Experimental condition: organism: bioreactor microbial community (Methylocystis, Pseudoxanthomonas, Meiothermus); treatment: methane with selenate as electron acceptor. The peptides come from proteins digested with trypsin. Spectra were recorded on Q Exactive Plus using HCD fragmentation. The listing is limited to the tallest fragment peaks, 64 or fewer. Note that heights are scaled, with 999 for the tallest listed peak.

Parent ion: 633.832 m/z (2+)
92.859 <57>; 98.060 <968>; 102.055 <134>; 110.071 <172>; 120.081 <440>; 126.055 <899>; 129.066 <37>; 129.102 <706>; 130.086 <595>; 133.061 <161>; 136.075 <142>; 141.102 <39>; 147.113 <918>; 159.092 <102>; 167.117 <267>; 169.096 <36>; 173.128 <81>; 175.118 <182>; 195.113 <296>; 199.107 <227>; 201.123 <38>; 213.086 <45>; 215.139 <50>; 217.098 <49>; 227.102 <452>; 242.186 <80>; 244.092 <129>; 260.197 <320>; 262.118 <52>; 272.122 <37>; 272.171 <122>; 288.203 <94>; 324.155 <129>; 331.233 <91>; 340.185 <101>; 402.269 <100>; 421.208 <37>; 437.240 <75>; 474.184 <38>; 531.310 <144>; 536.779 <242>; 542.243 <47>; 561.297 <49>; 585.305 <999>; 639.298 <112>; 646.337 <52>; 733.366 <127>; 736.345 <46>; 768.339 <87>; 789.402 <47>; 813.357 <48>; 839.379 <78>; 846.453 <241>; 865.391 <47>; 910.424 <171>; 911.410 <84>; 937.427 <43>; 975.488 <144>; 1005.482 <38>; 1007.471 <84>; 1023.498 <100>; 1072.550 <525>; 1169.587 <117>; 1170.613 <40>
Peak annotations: 147.113 (y1+ +K), 260.197 (y2+ +L), 331.233 (y3+ +A), 402.269 (y4+ +A), 531.310 (y5+ +E), 646.337 (y6+ +D), 733.366 (y7+ +S), 846.453 (y8+ +L), 975.488 (y9+ +E), 1072.550 (y10+ +P), 536.779 (y10++), 1169.587 (y11+ +P), 585.305 (y11++), 195.113 (b2+ +PP), 421.208 (b4+ +PE), 736.345 (b7+ +LSD), 865.391 (b8+ +E), 1007.471 (b10+ +AA), 129.102 (y1-H2O+), 130.086 (y1-NH3+), 242.186 (y2-H2O+), 167.117 (a2+), 173.128 (int. LS-CO), 199.107 (int. PE-CO), 201.123 (int. LS), 227.102 (int. PE), 272.122 (int. EAA), 324.155 (int. PPE), 340.185 (int. PEL), 437.240 (int. PPEL), 542.243 (int. PELSD), 639.298 (int. PPELSD), 102.055 (E immonium)
Candidate peptides:
1. PPPELSDEAALK: high, 99%
Mods: none | Intensity explained: 62% | Bond coverage: 11 of 11 | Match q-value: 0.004 | Protein match: MxaD family protein (LMG27198_20780, A0A9W6GU53) | Neutral mass: 1265.649 Da